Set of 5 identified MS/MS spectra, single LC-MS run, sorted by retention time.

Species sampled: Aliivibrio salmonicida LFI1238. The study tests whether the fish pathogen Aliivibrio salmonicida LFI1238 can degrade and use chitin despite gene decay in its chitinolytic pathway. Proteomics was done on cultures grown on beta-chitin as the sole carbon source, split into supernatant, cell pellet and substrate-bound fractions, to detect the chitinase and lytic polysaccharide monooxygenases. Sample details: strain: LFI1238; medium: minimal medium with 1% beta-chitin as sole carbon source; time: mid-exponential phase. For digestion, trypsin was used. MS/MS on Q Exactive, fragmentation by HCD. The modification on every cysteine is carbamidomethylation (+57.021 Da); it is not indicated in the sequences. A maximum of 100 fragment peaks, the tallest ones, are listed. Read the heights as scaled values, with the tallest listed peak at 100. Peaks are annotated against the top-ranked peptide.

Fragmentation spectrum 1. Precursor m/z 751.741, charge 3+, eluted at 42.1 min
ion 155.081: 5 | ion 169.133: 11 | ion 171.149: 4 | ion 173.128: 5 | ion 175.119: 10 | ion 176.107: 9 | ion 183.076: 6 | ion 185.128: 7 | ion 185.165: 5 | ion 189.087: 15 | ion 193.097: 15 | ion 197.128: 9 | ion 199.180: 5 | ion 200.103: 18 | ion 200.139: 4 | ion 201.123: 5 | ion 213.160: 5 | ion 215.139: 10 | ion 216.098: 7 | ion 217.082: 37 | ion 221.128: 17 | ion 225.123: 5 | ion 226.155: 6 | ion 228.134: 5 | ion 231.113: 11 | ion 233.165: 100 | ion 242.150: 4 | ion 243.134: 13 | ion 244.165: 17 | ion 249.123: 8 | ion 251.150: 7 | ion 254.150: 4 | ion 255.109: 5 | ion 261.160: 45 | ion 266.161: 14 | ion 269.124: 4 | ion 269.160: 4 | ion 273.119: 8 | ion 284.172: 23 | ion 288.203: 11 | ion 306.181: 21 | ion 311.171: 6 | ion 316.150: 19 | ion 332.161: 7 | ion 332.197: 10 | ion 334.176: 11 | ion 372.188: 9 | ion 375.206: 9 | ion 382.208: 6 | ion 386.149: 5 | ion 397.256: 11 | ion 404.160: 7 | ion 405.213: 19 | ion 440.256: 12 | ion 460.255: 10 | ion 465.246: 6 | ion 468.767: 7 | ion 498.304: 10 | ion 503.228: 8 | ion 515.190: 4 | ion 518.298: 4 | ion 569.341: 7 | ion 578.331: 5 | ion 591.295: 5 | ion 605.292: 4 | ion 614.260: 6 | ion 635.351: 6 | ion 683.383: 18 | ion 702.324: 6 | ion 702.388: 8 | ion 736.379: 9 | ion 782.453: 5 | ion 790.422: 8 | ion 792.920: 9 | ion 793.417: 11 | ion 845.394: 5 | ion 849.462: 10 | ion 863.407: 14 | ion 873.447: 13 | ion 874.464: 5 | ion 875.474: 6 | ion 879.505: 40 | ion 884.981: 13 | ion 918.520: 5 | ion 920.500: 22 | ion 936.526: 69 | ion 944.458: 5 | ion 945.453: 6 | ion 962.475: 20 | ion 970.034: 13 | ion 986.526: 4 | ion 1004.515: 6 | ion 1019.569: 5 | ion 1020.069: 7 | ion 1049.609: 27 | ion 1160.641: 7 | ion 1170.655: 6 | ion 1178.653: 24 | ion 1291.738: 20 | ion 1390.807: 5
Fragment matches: 284.172 [y2 +HK]; 397.256 [y3 +I]; 498.304 [y4 +T]; 569.341 [y5 +A]; 683.383 [y6 +N]; 782.453 [y7 +V]; 879.505 [y8 +P]; 440.256 [y8++]; 936.526 [y9 +G]; 468.767 [y9++]; 1049.609 [y10 +L]; 1178.653 [y11 +E]; 1291.738 [y12 +I]; 1390.807 [y13 +V]; 261.160 [b2 +FI]; 332.197 [b3 +A]; 460.255 [b4 +Q]; 591.295 [b5 +M]; 863.407 [b8 +GSQ]; 962.475 [b9 +V]; 266.161 [y2-H2O]; 918.520 [y9-H2O]; 1160.641 [y11-H2O]; 845.394 [b8-H2O]; 944.458 [b9-H2O]; 945.453 [b9-NH3]; 233.165 [a2]; 155.081 [internal-GP]; 169.133 [internal-PV-CO]; 185.128 [internal-IA]; 185.165 [internal-VI-CO]; 197.128 [internal-PV]; 200.103 [internal-AQ]; 200.139 [internal-QV-CO]; 213.160 [internal-VI]; 215.139 [internal-TI]; 216.098 [internal-SQ]; 225.123 [internal-IE-H2O]; 228.134 [internal-QV]; 243.134 [internal-IE]; 251.150 [internal-IH]; 254.150 [internal-GPV]; 255.109 [internal-GSQ-H2O]; 273.119 [internal-GSQ]; 311.171 [internal-PVN]; 372.188 [internal-GSQV]; 382.208 [internal-PVNA]; 404.160 [internal-QMGS]
Assignment: FIAQMGSQVIELGPVNATIHK 99%
Molecular formula: C101H165N27O29S; Protein: Succinyl-diaminopimelate desuccinylase (dapE, B6EJS8); Species: Aliivibrio salmonicida; Order taken from the database: F1-I2, G6-Q8, H20-K21

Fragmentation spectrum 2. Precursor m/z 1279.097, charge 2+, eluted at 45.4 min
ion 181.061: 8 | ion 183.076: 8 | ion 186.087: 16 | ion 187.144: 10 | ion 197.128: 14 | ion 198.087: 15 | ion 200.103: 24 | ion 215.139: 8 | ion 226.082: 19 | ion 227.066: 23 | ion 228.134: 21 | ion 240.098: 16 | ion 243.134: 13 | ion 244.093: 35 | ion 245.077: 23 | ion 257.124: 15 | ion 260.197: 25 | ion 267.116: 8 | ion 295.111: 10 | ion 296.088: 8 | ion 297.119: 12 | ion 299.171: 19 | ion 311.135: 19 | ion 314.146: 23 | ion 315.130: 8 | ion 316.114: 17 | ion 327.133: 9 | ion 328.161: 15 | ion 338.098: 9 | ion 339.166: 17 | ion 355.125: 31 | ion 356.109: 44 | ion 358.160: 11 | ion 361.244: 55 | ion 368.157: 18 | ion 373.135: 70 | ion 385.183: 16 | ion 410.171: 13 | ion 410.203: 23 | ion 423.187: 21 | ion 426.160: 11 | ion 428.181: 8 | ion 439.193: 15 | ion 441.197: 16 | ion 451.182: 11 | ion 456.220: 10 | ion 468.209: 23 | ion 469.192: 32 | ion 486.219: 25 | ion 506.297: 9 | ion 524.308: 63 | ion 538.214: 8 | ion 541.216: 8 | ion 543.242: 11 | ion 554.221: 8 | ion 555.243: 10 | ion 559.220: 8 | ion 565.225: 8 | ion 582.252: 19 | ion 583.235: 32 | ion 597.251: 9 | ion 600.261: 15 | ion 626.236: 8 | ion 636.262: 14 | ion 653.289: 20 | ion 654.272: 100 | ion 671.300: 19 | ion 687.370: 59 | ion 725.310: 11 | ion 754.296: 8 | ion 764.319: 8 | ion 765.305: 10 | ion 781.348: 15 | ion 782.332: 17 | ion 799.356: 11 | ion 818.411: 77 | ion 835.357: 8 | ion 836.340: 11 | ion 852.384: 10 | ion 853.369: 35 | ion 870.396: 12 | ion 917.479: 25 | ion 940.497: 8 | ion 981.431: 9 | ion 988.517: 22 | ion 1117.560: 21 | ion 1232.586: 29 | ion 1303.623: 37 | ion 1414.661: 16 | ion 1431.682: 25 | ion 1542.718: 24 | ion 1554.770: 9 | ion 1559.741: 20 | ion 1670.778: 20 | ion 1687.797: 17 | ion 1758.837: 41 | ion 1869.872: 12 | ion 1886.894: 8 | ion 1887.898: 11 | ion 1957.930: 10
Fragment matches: 260.197 [y2 +LK]; 361.244 [y3 +T]; 524.308 [y4 +Y]; 687.370 [y5 +Y]; 818.411 [y6 +M]; 917.479 [y7 +V]; 988.517 [y8 +A]; 1117.560 [y9 +E]; 1232.586 [y10 +D]; 1303.623 [y11 +A]; 1431.682 [y12 +Q]; 1559.741 [y13 +Q]; 1687.797 [y14 +Q]; 1758.837 [y15 +A]; 1886.894 [y16 +Q]; 1957.930 [y17 +A]; 244.093 [b2 +QD]; 373.135 [b3 +E]; 486.219 [b4 +L]; 600.261 [b5 +N]; 671.300 [b6 +A]; 799.356 [b7 +Q]; 870.396 [b8 +A]; 506.297 [y4-H2O]; 1414.661 [y12-NH3]; 1542.718 [y13-NH3]; 1670.778 [y14-NH3]; 1869.872 [y16-NH3]; 226.082 [b2-H2O]; 227.066 [b2-NH3]; 355.125 [b3-H2O]; 356.109 [b3-NH3]; 468.209 [b4-H2O]; 469.192 [b4-NH3]; 582.252 [b5-H2O]; 583.235 [b5-NH3]; 653.289 [b6-H2O]; 654.272 [b6-NH3]; 781.348 [b7-H2O]; 782.332 [b7-NH3]; 852.384 [b8-H2O]; 853.369 [b8-NH3]; 981.431 [b9-NH3]; 186.087 [internal-NA]; 187.144 [internal-TL-CO]; 197.128 [internal-TL-H2O]; 200.103 [internal-AQ]; 215.139 [internal-TL]; 228.134 [internal-LN]; 243.134 [internal-EL]; 245.077 [internal-DE]; 257.124 [internal-QQ]; 267.116 [internal-MY-CO]; 295.111 [internal-MY]; 299.171 [internal-LNA]; 314.146 [internal-NAQ]; 315.130 [internal-QAD]; 316.114 [internal-ADE]; 327.133 [internal-YY]; 328.161 [internal-QAQ]; 358.160 [internal-DEL]; 385.183 [internal-QQQ]; 410.171 [internal-YYT-H2O]; 428.181 [internal-YYT]; 456.220 [internal-QAQQ]; 559.220 [internal-MYYT]; 1887.898 [y16 isotope]
Assignment: QDELNAQAQQQADEAVMYYTLK 99%
Molecular formula: C109H169N29O40S; Protein: Cell wall lytic enzyme (VSAL_I1622, B6EMC4); Species: Aliivibrio salmonicida; Order taken from the database: Q1-D2, L21-K22

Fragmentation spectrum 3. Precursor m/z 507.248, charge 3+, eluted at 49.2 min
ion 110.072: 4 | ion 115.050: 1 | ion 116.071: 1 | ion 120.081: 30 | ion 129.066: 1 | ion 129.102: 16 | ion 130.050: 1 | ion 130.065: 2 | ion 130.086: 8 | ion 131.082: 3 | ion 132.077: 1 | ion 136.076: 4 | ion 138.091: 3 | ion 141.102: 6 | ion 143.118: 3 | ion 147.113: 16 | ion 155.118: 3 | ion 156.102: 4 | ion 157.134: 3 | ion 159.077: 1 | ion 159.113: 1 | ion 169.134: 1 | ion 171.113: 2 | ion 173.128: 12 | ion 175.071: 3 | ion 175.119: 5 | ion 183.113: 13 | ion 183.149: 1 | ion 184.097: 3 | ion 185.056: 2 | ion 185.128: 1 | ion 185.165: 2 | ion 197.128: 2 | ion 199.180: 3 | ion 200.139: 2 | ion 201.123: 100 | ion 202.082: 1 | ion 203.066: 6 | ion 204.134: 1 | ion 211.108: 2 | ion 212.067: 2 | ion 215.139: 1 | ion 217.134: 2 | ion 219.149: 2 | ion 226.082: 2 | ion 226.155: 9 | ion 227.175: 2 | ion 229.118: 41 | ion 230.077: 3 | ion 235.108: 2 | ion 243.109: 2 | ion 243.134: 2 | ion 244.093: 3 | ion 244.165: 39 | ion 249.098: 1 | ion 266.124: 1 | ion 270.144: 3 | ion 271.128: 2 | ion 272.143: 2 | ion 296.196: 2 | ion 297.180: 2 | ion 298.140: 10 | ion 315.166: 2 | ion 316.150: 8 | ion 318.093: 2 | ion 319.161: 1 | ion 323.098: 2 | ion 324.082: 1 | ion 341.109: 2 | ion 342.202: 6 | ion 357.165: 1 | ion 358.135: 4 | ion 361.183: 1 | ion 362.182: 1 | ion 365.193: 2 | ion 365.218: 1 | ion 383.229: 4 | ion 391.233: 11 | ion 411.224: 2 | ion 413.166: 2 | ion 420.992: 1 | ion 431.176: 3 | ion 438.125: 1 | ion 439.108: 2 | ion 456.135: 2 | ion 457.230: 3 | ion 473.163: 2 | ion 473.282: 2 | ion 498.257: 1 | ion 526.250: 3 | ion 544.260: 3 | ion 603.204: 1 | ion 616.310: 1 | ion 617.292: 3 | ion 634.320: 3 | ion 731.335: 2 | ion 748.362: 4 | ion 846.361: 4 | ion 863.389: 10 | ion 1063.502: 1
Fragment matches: 147.113 [y1 +K]; 244.165 [y2 +P]; 391.233 [y3 +F]; 634.320 [y5 +QD]; 748.362 [y6 +N]; 863.389 [y7 +D]; 1063.502 [y9 +SI]; 229.118 [b2 +DL]; 342.202 [b3 +L]; 457.230 [b4 +D]; 544.260 [b5 +S]; 129.102 [y1-H2O]; 130.086 [y1-NH3]; 226.155 [y2-H2O]; 616.310 [y5-H2O]; 617.292 [y5-NH3]; 731.335 [y6-NH3]; 846.361 [y7-NH3]; 211.108 [b2-H2O]; 526.250 [b5-H2O]; 201.123 [a2]; 175.071 [internal-DS-CO]; 185.056 [internal-DS-H2O]; 199.180 [internal-LL-CO]; 202.082 [internal-DN-CO]; 203.066 [internal-DS]; 227.175 [internal-LL]; 230.077 [internal-DN]; 243.109 [internal-NQ]; 244.093 [internal-QD]; 298.140 [internal-LDS-H2O]; 316.150 [internal-LDS]; 358.135 [internal-DNQ]; 431.176 [internal-DSID]; 473.163 [internal-DNQD]; 120.081 [imm F]
Assignment: DLLDSIDNQDFPK 99%
Molecular formula: C66H102N16O25; Protein: Catalase (catA, Q3LSM1); Species: Aliivibrio salmonicida; Order taken from the database: D1-L2, Q9-D10

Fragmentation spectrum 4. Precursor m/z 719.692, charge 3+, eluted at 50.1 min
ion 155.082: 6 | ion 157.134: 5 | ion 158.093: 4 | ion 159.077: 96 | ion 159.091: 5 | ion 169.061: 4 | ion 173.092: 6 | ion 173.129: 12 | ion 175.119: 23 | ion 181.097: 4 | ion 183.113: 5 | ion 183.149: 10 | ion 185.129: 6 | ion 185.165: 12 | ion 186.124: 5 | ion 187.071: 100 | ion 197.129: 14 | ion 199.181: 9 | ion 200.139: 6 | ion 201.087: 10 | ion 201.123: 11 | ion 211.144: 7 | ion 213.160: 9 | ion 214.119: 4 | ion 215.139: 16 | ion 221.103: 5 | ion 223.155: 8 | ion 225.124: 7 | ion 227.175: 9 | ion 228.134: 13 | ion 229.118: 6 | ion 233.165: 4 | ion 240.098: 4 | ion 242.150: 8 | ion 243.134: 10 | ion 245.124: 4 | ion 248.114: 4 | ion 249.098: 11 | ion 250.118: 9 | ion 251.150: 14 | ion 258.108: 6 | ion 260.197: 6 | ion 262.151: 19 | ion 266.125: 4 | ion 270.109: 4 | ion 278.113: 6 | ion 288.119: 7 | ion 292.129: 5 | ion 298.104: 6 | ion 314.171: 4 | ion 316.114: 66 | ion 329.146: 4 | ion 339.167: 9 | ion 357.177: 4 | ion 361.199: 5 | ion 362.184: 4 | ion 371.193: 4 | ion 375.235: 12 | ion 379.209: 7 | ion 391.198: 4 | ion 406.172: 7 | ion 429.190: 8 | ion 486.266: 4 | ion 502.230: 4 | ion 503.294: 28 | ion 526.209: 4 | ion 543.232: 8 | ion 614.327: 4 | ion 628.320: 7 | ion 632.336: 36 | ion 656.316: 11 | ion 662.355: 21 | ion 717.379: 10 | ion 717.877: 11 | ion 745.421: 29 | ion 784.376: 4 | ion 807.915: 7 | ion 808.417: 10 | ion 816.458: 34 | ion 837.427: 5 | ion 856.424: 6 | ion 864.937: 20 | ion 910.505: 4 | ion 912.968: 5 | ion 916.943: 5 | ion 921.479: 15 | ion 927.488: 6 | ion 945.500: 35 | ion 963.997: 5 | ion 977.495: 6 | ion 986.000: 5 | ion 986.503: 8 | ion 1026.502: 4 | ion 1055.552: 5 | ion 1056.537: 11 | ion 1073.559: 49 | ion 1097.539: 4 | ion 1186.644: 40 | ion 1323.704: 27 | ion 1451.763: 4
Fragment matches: 175.119 [y1 +R]; 262.151 [y2 +S]; 375.235 [y3 +I]; 503.294 [y4 +Q]; 632.336 [y5 +E]; 745.421 [y6 +L]; 816.458 [y7 +A]; 945.500 [y8 +E]; 1073.559 [y9 +Q]; 1186.644 [y10 +L]; 1323.704 [y11 +H]; 662.355 [y11++]; 1451.763 [y12 +Q]; 807.915 [y13++ +Y]; 864.937 [y14++ +N]; 921.479 [y15++ +L]; 986.000 [y16++ +E]; 187.071 [b2 +DA]; 316.114 [b3 +E]; 158.093 [y1-NH3]; 245.124 [y2-NH3]; 486.266 [y4-NH3]; 614.327 [y5-H2O]; 927.488 [y8-H2O]; 1055.552 [y9-H2O]; 1056.537 [y9-NH3]; 717.379 [y12-H2O++]; 717.877 [y12-NH3++]; 856.424 [y14-NH3++]; 912.968 [y15-NH3++]; 977.495 [y16-NH3++]; 169.061 [b2-H2O]; 298.104 [b3-H2O]; 526.209 [b5-NH3]; 159.077 [a2]; 288.119 [a3]; 157.134 [internal-AL-CO]; 173.092 [internal-AE-CO]; 173.129 [internal-IS-CO]; 183.113 [internal-IS-H2O]; 185.129 [internal-AL]; 200.139 [internal-LN-CO]; 201.087 [internal-AE]; 201.123 [internal-IS]; 215.139 [internal-EL-CO]; 223.155 [internal-HL-CO]; 225.124 [internal-EL-H2O]; 228.134 [internal-LN]; 240.098 [internal-QE-H2O]; 242.150 [internal-LQ]; 243.134 [internal-EL]; 250.118 [internal-NY-CO]; 251.150 [internal-HL]; 258.108 [internal-QE]; 266.125 [internal-QH]; 278.113 [internal-NY]; 292.129 [internal-YQ]; 314.171 [internal-AEL]; 329.146 [internal-QEA]; 339.167 [internal-ELN-H2O]; 357.177 [internal-ELN]; 371.193 [internal-LQE]; 379.209 [internal-QHL]; 391.198 [internal-LNY]; 406.172 [internal-NYQ]; 429.190 [internal-YQH]; 543.232 [internal-NYQH]; 808.417 [y13++ isotope]; 986.503 [y16++ isotope]
Assignment: DAELNYQHLQEALEQISR 99%
Molecular formula: C92H145N27O33; Protein: Membrane associated sulfatase (VSAL_I0181, B6EPD8); Species: Aliivibrio salmonicida; Order taken from the database: D1-A2

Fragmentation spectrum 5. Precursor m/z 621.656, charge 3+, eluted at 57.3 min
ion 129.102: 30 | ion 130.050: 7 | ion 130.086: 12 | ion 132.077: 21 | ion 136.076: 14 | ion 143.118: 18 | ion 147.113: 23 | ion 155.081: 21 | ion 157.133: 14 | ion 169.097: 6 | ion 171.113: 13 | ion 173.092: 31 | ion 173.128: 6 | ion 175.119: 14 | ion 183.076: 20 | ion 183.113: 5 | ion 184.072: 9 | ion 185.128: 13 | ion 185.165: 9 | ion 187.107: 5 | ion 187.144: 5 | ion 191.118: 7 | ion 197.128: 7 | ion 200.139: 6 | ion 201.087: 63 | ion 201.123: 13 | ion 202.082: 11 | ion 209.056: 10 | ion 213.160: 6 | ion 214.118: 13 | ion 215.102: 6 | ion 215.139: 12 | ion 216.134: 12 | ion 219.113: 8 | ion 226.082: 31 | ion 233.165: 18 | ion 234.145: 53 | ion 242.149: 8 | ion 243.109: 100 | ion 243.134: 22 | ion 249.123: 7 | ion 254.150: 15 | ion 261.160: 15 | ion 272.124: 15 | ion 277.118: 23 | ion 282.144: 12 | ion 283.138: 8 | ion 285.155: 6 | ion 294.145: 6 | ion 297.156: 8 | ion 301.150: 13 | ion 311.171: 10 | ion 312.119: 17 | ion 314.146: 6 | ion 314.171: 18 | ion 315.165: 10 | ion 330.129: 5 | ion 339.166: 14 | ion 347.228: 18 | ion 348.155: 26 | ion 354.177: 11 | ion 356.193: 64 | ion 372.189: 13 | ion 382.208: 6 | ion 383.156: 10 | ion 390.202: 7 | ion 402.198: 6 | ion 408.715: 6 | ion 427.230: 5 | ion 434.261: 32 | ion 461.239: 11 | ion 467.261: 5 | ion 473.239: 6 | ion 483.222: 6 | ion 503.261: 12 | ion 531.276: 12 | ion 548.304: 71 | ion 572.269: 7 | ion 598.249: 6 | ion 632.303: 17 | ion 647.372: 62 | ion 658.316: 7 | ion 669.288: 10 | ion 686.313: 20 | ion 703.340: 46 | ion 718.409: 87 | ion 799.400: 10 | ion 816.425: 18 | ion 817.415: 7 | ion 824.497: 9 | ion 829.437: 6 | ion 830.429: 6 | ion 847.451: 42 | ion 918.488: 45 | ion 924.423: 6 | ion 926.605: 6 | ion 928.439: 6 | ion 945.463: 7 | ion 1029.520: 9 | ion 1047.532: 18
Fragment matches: 147.113 [y1 +K]; 234.145 [y2 +S]; 347.228 [y3 +L]; 434.261 [y4 +S]; 548.304 [y5 +N]; 647.372 [y6 +V]; 718.409 [y7 +A]; 847.451 [y8 +E]; 918.488 [y9 +A]; 1047.532 [y10 +E]; 243.109 [b2 +NQ]; 356.193 [b3 +I]; 503.261 [b4 +F]; 632.303 [b5 +E]; 703.340 [b6 +A]; 816.425 [b7 +L]; 945.463 [b8 +E]; 129.102 [y1-H2O]; 130.086 [y1-NH3]; 216.134 [y2-H2O]; 531.276 [y5-NH3]; 829.437 [y8-H2O]; 830.429 [y8-NH3]; 1029.520 [y10-H2O]; 226.082 [b2-NH3]; 339.166 [b3-NH3]; 686.313 [b6-NH3]; 799.400 [b7-NH3]; 928.439 [b8-NH3]; 143.118 [internal-AV-CO]; 157.133 [internal-AL-CO]; 171.113 [internal-AV]; 173.092 [internal-EA-CO]; 173.128 [internal-SL-CO]; 183.076 [internal-EA-H2O]; 183.113 [internal-SL-H2O]; 184.072 [internal-NS-H2O]; 185.128 [internal-AL]; 201.087 [internal-EA]; 201.123 [internal-SL]; 202.082 [internal-NS]; 214.118 [internal-VN]; 215.139 [internal-LE-CO]; 233.165 [internal-IF-CO]; 242.149 [internal-QI]; 243.134 [internal-LE]; 249.123 [internal-FE-CO]; 261.160 [internal-IF]; 272.124 [internal-AEA]; 277.118 [internal-FE]; 283.138 [internal-VNS-H2O]; 285.155 [internal-AVN]; 297.156 [internal-NSL-H2O]; 301.150 [internal-VNS]; 312.119 [internal-EAE-H2O]; 314.171 [internal-EAL]; 315.165 [internal-NSL]; 330.129 [internal-EAE]; 348.155 [internal-FEA]; 372.189 [internal-AVNS]; 390.202 [internal-IFE]; 402.198 [internal-NSLS]; 461.239 [internal-IFEA]
Assignment: NQIFEALEAEAVNSLSK 99%
Molecular formula: C81H131N21O29; Protein: Type II/IV secretion system protein, ATP binding domain (tadA, B6EQZ6); Species: Aliivibrio salmonicida; Order taken from the database: N1-Q2